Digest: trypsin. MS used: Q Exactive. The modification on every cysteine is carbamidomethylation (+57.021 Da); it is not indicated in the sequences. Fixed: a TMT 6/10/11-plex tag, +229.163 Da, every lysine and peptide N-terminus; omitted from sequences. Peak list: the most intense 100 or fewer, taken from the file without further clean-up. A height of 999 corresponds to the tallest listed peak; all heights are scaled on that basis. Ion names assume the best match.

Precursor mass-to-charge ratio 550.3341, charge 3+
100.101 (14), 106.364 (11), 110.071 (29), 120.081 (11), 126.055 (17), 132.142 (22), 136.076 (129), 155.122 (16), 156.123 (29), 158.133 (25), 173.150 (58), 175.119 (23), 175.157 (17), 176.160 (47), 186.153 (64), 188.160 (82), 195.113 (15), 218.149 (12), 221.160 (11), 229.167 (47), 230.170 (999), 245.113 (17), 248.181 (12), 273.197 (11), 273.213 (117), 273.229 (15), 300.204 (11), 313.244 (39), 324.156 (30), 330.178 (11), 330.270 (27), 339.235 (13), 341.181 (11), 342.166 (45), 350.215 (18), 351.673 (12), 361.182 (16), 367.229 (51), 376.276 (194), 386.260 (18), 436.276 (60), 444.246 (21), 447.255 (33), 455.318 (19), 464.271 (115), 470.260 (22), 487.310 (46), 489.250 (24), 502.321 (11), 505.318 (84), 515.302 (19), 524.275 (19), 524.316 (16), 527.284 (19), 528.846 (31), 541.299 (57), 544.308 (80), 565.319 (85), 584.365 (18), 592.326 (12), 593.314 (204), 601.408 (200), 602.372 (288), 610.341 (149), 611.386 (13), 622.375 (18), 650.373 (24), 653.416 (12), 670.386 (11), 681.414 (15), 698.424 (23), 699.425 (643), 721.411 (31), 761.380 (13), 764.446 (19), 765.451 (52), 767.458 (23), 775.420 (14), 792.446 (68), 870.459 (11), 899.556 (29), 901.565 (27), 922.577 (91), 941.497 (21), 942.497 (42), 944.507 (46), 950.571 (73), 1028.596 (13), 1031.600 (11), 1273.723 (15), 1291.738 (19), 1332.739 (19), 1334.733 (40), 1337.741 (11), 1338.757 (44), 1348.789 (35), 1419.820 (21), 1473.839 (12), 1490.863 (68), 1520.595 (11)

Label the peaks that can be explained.
376.276,y1
505.318,y2
602.372,y3
699.425,y4
350.215,y4²⁺
528.846,y5²⁺
1348.789,y7
464.271,b2
593.314,b3
950.571,b4
524.316,b5²⁺
1273.723,b7
487.310,y2-H2O
584.365,y3-H2O
681.414,y4-H2O
273.213,a1
436.276,a2
565.319,a3
922.577,a4
324.156,internal PPE
650.373,internal YEK
136.076,immonium Y
230.170,tag ion

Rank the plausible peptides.
AYEKPPEK
Confidence: firm